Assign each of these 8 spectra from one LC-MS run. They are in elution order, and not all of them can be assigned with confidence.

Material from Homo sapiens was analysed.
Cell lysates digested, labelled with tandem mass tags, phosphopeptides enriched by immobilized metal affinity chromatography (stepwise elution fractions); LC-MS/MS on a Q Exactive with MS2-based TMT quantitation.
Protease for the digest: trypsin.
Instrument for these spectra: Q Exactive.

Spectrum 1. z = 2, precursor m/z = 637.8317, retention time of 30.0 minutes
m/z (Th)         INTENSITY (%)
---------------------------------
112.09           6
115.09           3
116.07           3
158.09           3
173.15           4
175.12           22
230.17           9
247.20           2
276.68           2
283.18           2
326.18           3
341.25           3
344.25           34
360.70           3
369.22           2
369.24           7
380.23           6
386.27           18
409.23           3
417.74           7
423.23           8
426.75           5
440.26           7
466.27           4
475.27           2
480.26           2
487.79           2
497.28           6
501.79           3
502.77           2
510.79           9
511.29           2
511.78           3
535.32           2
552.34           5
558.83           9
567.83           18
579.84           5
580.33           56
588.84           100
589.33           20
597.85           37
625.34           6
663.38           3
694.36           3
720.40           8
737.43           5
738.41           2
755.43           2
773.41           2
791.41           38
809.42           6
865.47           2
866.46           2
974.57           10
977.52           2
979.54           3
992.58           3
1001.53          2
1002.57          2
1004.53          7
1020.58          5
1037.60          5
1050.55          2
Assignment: (tmt)-RPS(ph)QGPPAR
Assignment confidence: 0.99
Calculated monoisotopic mass: 1273.6495 Da | Precursor mass error: -0.5 ppm | Matched intensity: 45% | Neutral mass: 1273.649 Da
What each peak is: 175.12 -> y1+; 440.26 -> y4+; 497.28 -> y5+; 625.34 -> y6+; 386.27 -> b1+; 158.09 -> y1-NH3+; 326.18 -> y3-NH3+; 423.23 -> y4-NH3+; 480.26 -> y5-NH3+; 694.36 -> y7-H3PO4+; 791.41 -> y8-H3PO4+; 552.34 -> b3-H3PO4+; 737.43 -> b5-H3PO4+; 369.22 -> b5-H3PO4++; 417.74 -> b6-H3PO4++; 466.27 -> b7-H3PO4++; 1002.57 -> b8-H3PO4+; 501.79 -> b8-H3PO4++; 588.84 -> parent-H3PO4++; 112.09 -> Imm-R-NH3; 230.17 -> tag ion

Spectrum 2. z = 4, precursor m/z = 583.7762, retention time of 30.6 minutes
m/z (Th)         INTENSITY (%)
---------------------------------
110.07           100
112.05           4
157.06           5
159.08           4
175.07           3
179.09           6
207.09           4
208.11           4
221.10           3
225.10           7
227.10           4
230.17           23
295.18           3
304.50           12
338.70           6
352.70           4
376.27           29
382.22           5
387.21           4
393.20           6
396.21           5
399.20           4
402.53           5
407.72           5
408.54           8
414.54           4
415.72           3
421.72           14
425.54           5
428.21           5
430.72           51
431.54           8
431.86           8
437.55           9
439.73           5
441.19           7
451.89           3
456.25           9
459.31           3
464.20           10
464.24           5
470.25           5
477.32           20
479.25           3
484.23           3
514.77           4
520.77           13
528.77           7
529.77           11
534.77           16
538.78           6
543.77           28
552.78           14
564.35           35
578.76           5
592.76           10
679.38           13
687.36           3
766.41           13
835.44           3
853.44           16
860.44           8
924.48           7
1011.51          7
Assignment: (tmt)-RGSSSSS(ph)PEHSASSDSTK(tmt)
Assignment confidence: 0.90
Other possibilities: (tmt)-RGSSSS(ph)SPEHSASSDSTK(tmt) (prob. 0.10)
Calculated monoisotopic mass: 2331.0746 Da | Precursor mass error: +0.5 ppm | Matched intensity: 63% | Neutral mass: 2331.076 Da
What each peak is for the leading candidate: 376.27 -> y1+; 477.32 -> y2+; 564.35 -> y3+; 679.38 -> y4+; 766.41 -> y5+; 853.44 -> y6+; 924.48 -> y7+; 1011.51 -> y8+; 352.70 -> b5++; 396.21 -> b6++; 592.76 -> b9++; 441.19 -> b10+++; 459.31 -> y2-H2O+; 835.44 -> y6-H2O+; 687.36 -> b5-NH3+; 387.21 -> b6-H2O++; 860.44 -> b7-H3PO4+; 430.72 -> b7-H3PO4++; 479.25 -> b8-H3PO4++; 543.77 -> b9-H3PO4++; 157.06 -> int SS-H2O; 159.08 -> int SA; 175.07 -> int SS; 207.09 -> int HS-H2O; 225.10 -> int HS; 227.10 -> int PE; 110.07 -> Imm-H; 230.17 -> tag ion

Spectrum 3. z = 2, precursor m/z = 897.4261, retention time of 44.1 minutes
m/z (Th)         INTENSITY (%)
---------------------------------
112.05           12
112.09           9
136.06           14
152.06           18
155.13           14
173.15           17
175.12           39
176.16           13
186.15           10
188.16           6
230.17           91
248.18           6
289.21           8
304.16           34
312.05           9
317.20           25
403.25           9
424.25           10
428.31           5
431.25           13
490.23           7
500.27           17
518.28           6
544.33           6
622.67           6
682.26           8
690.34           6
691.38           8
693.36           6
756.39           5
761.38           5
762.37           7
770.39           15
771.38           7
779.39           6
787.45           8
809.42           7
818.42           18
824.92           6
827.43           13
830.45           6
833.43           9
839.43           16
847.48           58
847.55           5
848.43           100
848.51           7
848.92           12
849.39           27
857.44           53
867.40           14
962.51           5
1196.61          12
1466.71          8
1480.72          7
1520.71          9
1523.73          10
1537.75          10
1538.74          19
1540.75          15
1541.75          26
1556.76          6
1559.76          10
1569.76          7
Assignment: (tmt)-SNS(ph)FSDK(tmt)GEER
Assignment confidence: 0.65
Other possibilities: (tmt)-SNSFS(ph)DK(tmt)GEER (prob. 0.30)
Neutral mass: 1792.838 Da
What each peak is for the leading candidate: 175.12 -> y1+; 304.16 -> y2+; 490.23 -> y4+; 847.48 -> y5+; 424.25 -> y5++; 962.51 -> y6+; 1196.61 -> y8+; 317.20 -> b1+; 431.25 -> b2+; 830.45 -> y5-NH3+; 690.34 -> y10-H3PO4++; 500.27 -> b3-H3PO4+; 849.39 -> b6-H3PO4+; 761.38 -> b10-H3PO4++; 289.21 -> a1+; 403.25 -> a2+; 848.43 -> parent-H3PO4++; 544.33 -> int K(tmt)GE; 112.09 -> Imm-R-NH3; 230.17 -> tag ion

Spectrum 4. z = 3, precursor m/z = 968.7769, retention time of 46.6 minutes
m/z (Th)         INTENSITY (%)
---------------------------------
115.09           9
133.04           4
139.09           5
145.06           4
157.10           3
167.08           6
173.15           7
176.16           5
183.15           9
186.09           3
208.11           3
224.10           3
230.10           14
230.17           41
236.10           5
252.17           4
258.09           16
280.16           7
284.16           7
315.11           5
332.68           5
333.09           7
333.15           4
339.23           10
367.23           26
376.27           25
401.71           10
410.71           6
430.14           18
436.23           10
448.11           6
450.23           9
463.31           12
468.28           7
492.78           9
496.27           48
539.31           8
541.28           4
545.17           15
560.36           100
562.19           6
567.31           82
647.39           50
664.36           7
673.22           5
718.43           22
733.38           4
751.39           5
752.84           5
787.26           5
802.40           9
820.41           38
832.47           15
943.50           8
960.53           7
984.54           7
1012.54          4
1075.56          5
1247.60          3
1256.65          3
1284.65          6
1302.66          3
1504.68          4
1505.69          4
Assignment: (tmt)-HEAPSS(ph)PISGQPC(cam)GDDQNASPSK(tmt)
Assignment confidence: 0.98
Calculated monoisotopic mass: 2903.3163 Da | Precursor mass error: -2.5 ppm | Matched intensity: 81% | Neutral mass: 2903.309 Da
What each peak is: 376.27 -> y1+; 463.31 -> y2+; 560.36 -> y3+; 647.39 -> y4+; 718.43 -> y5+; 832.47 -> y6+; 960.53 -> y7+; 1075.56 -> y8+; 1247.60 -> y10+; 1504.68 -> y12+; 752.84 -> y12++; 367.23 -> b1+; 496.27 -> b2+; 567.31 -> b3+; 284.16 -> b3++; 664.36 -> b4+; 332.68 -> b4++; 751.39 -> b5+; 943.50 -> y7-NH3+; 733.38 -> b5-H2O+; 820.41 -> b6-H3PO4+; 410.71 -> b6-H3PO4++; 1302.66 -> b11-H3PO4+; 339.23 -> a1+; 468.28 -> a2+; 539.31 -> a3+; 145.06 -> int SG; 186.09 -> int GQ; 230.10 -> int PC(cam)-CO; 258.09 -> int PC(cam); 315.11 -> int PC(cam)G; 333.09 -> int C(cam)GD; 430.14 -> int PC(cam)GD; 448.11 -> int C(cam)GDD; 545.17 -> int PC(cam)GDD; 673.22 -> int PC(cam)GDDQ; 133.04 -> Imm-C(cam); 230.17 -> tag ion; 1505.69 -> y12+ M+1

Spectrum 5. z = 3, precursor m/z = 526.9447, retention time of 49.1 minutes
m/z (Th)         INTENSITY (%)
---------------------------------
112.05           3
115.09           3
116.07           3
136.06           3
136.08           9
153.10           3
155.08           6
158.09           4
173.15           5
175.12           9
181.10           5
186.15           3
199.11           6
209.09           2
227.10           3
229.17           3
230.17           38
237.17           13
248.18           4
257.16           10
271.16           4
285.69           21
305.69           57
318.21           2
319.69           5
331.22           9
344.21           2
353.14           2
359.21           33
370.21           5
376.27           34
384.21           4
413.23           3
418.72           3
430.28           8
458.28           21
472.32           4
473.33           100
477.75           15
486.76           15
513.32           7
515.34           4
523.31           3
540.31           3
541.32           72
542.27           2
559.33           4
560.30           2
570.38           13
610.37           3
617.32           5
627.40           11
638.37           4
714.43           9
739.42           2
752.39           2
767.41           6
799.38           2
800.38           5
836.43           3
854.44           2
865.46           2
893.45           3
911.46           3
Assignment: (tmt)-EVT(ph)PESGPPK(tmt)
Assignment confidence: 0.99
Calculated monoisotopic mass: 1577.8108 Da | Precursor mass error: +0.9 ppm | Matched intensity: 73% | Neutral mass: 1577.812 Da
What each peak is: 376.27 -> y1+; 473.33 -> y2+; 237.17 -> y2++; 570.38 -> y3+; 285.69 -> y3++; 627.40 -> y4+; 714.43 -> y5+; 359.21 -> b1+; 458.28 -> b2+; 610.37 -> y4-NH3+; 305.69 -> y4-NH3++; 413.23 -> y6-H2O++; 541.32 -> b3-H3PO4+; 638.37 -> b4-H3PO4+; 767.41 -> b5-H3PO4+; 854.44 -> b6-H3PO4+; 911.46 -> b7-H3PO4+; 331.22 -> a1+; 430.28 -> a2+; 155.08 -> int GP; 199.11 -> int PE-CO; 209.09 -> int PE-H2O; 227.10 -> int PE; 230.17 -> tag ion

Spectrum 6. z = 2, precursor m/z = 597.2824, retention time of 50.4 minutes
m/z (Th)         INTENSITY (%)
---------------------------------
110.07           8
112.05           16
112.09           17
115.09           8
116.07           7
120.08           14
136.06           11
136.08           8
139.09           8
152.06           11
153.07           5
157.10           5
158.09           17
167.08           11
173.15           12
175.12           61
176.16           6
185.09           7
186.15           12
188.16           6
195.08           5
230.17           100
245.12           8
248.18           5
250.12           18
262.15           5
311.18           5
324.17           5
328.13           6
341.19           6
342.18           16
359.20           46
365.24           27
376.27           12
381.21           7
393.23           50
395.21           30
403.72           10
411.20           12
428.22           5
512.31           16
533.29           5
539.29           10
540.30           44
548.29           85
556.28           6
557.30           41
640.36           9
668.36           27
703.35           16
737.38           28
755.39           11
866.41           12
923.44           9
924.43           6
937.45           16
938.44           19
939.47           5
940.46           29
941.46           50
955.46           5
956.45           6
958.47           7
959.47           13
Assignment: (tmt)-YFQS(ph)PSR
Assignment confidence: 0.99
Calculated monoisotopic mass: 1192.5481 Da | Precursor mass error: +1.8 ppm | Matched intensity: 57% | Neutral mass: 1192.550 Da
What each peak is: 175.12 -> y1+; 262.15 -> y2+; 359.20 -> y3+; 393.23 -> b1+; 540.30 -> b2+; 668.36 -> b3+; 158.09 -> y1-NH3+; 245.12 -> y2-NH3+; 341.19 -> y3-H2O+; 342.18 -> y3-NH3+; 428.22 -> y4-H3PO4+; 556.28 -> y5-H3PO4+; 703.35 -> y6-H3PO4+; 737.38 -> b4-H3PO4+; 365.24 -> a1+; 512.31 -> a2+; 640.36 -> a3+; 548.29 -> parent-H3PO4++; 157.10 -> int PS-CO; 167.08 -> int PS-H2O; 185.09 -> int PS; 112.09 -> Imm-R-NH3; 120.08 -> Imm-F; 136.08 -> Imm-Y; 230.17 -> tag ion

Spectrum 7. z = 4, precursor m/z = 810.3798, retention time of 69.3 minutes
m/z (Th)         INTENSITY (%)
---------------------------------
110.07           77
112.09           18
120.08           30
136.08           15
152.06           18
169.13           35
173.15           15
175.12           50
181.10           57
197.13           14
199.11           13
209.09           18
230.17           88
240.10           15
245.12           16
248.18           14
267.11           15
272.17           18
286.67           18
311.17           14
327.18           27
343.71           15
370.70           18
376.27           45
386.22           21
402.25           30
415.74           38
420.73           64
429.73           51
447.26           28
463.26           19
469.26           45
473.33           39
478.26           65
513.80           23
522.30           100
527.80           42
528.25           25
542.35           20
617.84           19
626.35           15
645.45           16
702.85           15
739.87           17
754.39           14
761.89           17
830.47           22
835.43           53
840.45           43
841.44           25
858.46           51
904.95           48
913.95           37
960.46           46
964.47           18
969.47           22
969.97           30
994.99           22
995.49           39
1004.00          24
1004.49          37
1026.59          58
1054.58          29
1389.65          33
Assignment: (tmt)-RGEAAGSPVPT(ph)PPRS(ph)PAQEEPTDFLSR
Assignment confidence: 0.90
Calculated monoisotopic mass: 3237.5060 Da | Precursor mass error: -4.9 ppm | Matched intensity: 56% | Neutral mass: 3237.490 Da
What each peak is: 175.12 -> y1+; 522.30 -> y4+; 835.43 -> y7+; 964.47 -> y8+; 1389.65 -> y12+; 286.67 -> b3++; 386.22 -> b6++; 858.46 -> b7+; 429.73 -> b7++; 478.26 -> b8++; 1054.58 -> b9+; 527.80 -> b9++; 245.12 -> y2-NH3+; 904.95 -> y16-H3PO4++; 626.35 -> b4-NH3+; 840.45 -> b7-H2O+; 841.44 -> b7-NH3+; 420.73 -> b7-H2O++; 469.26 -> b8-H2O++; 617.84 -> b11-H3PO4++; 830.47 -> a7+; 1026.59 -> a9+; 169.13 -> int PV-CO; 181.10 -> int PT-H2O; 197.13 -> int PV; 199.11 -> int PT; 112.09 -> Imm-R-NH3; 120.08 -> Imm-F; 230.17 -> tag ion

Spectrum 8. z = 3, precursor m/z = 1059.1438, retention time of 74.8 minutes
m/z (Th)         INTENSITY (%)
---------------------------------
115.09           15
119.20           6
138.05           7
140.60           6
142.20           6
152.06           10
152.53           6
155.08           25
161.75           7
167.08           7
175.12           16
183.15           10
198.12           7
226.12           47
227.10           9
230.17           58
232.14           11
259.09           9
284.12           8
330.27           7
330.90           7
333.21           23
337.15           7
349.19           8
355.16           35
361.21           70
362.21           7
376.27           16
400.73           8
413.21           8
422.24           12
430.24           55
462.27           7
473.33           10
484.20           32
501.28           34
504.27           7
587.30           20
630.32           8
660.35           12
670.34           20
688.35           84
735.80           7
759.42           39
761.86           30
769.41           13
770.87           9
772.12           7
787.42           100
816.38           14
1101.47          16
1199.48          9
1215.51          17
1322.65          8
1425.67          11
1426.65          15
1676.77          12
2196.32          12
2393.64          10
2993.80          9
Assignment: (tmt)-MPETVPQEEMPGPPLNSES(ph)GEEAPTGR
Assignment confidence: 0.80
Other possibilities: (tmt)-MPETVPQEEMPGPPLNS(ph)ESGEEAPTGR (prob. 0.20)
Neutral mass: 3174.410 Da
What each peak is for the leading candidate: 175.12 -> y1+; 232.14 -> y2+; 430.24 -> y4+; 501.28 -> y5+; 630.32 -> y6+; 816.38 -> y8+; 361.21 -> b1+; 587.30 -> b3+; 688.35 -> b4+; 787.42 -> b5+; 413.21 -> y4-NH3+; 1101.47 -> y11-H3PO4+; 1215.51 -> y12-H3PO4+; 1425.67 -> y14-H3PO4+; 761.86 -> y15-H3PO4++; 1676.77 -> y17-H3PO4+; 670.34 -> b4-H2O+; 769.41 -> b5-H2O+; 333.21 -> a1+; 660.35 -> a4+; 759.42 -> a5+; 155.08 -> int PG; 198.12 -> int PQ-CO; 226.12 -> int PQ; 227.10 -> int PE; 259.09 -> int EE; 337.15 -> int PQE-H2O; 349.19 -> int PGPP; 355.16 -> int PQE; 422.24 -> int PPLN; 462.27 -> int PGPPL; 484.20 -> int PQEE; 230.17 -> tag ion